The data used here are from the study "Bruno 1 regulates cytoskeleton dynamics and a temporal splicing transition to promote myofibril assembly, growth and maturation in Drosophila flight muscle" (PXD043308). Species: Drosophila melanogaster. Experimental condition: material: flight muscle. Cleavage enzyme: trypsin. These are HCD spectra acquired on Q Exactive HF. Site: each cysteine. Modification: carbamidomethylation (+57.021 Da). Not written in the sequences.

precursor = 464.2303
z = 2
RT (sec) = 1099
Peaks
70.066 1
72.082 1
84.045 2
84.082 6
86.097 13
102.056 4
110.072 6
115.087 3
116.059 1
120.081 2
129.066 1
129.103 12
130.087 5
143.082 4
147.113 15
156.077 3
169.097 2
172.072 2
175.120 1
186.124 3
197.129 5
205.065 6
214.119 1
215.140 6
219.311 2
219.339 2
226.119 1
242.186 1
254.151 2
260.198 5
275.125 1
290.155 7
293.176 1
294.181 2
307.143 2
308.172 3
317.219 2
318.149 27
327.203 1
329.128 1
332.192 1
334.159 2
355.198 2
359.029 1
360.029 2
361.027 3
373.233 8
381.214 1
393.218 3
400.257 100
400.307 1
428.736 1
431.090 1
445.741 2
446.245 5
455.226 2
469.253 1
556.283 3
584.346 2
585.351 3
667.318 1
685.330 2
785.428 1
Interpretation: EIESHNAK
Estimated confidence: secure, 98%
Other contenders: none close
Elemental formula: C38H62N12O15 | Theoretical neutral mass: 926.4458 Da | Share of listed intensity explained: 26%
Fragment annotation:
* 84.045 = imm E-H2O
* 84.082 = imm K-NH3
* 86.097 = imm L/I
* 102.056 = a1
* 110.072 = imm H
* 129.103 = y1-H2O
* 130.087 = y1-NH3
* 147.113 = y1
* 215.140 = a2
* 332.192 = y3
* 334.159 = y6-H2O(2+)
* 455.226 = prec-H2O(2+)
* 469.253 = y4
* 556.283 = y5
* 667.318 = y6-H2O
* 685.330 = y6